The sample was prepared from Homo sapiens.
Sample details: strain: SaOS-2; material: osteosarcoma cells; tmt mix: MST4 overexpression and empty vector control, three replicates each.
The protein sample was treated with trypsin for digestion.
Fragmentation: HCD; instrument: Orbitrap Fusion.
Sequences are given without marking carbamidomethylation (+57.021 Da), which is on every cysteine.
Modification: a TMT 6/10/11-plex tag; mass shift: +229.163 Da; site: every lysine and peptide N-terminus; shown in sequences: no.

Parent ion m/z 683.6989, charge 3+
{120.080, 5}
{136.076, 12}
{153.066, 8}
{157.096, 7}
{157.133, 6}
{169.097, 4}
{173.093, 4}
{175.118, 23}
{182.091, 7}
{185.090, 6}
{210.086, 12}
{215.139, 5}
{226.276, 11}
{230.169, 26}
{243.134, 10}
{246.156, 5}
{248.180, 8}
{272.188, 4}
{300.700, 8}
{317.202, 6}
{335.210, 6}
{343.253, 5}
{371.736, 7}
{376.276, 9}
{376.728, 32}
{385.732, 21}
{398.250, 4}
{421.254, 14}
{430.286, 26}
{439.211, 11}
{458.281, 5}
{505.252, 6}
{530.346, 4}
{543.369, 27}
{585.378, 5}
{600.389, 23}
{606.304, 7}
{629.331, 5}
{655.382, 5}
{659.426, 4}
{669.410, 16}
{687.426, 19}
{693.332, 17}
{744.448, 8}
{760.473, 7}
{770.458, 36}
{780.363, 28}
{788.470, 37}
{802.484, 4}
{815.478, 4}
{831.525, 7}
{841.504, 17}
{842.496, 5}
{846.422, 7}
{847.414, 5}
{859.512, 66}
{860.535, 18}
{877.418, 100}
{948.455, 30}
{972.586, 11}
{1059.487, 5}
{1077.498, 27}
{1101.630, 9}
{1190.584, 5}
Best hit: SLLGSTAIEAPSSTCVAR, probability 0.99
Formula: C83[13C]4H150N23[15N]O30S; Explained intensity: 71%; Bond coverage: 16 of 17; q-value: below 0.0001; Organism: Homo sapiens; Order not shown by the fragments: C15-V16
Marked peaks: y8 877.418; b7 859.512; b6 788.470; b6-H2O 770.458; y9 948.455; y7 780.363; y10 1077.498; b3 543.369; b2 430.286; tag ion 230.169; b4 600.389; y1 175.118; b5 687.426; b7-H2O 841.504; y6 693.332; b5-H2O 669.410; b8 972.586; y8²⁺ 439.211; internal IE 243.134; b9 1101.630; y5 606.304; a6 760.473; internal PS-CO 157.096; internal PS 185.090; b1 317.202; y4 505.252; y11 1190.584; y10-H2O 1059.487; internal IE-CO 215.139; y2 246.156; internal TA 173.093; a5 659.426; internal AP 169.097